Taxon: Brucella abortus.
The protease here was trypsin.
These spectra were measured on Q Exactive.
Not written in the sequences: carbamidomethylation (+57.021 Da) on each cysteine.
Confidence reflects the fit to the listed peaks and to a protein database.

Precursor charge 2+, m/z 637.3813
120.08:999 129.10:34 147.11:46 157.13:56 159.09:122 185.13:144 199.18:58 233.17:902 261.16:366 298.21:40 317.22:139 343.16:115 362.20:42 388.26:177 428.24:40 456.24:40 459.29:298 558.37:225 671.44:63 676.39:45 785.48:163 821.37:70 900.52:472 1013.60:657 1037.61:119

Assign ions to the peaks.
120.08 F immonium, 129.10 y(1)-H2O, 147.11 y(1), 233.17 a(2), 261.16 b(2), 317.22 y(3), 343.16 internal-LDN, 388.26 y(4), 456.24 internal-LLDN, 459.29 y(5), 558.37 y(6), 671.44 y(7), 785.48 y(8), 900.52 y(9), 1013.60 y(10)

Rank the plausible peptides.
FLLDNLVAAGLK
Reliability: 99%
Also possible: none in contention

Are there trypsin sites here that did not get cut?
Zero.